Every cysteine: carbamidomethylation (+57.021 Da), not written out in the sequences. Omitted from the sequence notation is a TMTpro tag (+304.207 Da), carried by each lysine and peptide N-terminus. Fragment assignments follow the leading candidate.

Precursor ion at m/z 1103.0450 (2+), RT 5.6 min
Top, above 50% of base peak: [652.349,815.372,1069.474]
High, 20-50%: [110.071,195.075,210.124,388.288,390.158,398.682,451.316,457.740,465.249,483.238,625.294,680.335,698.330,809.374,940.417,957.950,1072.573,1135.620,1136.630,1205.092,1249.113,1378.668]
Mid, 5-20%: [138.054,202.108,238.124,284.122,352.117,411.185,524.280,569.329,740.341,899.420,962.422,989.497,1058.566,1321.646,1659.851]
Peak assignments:
y1+	451.316
b1+	465.249
a2+	524.280
a3+	652.349
b3+	680.335
b4+	809.374
b5+	940.417
b6+	1069.474
y7+	1136.630
b9+	1378.668
Proposed peptide: CSQEMEPVITCDK
P(correct): 0.99
Other contenders: nothing close
Modifications: only the fixed ones | Molecular formula: C79[13C]14H155N19[15N]4O31S3 | Calculated monoisotopic mass: 2204.0773 Da | Mass error: -0.8 ppm | Share of listed intensity explained: 37% | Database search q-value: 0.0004 | Protein: Epsilon-sarcoglycan (SGCE, O43556) | Position in protein: 248-260 | Taxon: Homo sapiens | Order not shown by the fragments: S2-Q3, P7-I9, T10-D12

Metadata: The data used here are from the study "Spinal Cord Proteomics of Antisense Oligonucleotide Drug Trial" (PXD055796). The biological material was derived from Homo sapiens. Experimental condition: run type: fraction series; material: spinal cord tissue; extract: high-pH reversed-phase peptide fraction; fraction: 58. Protease: trypsin. Mass spectrometer Orbitrap Astral, fragmentation HCD.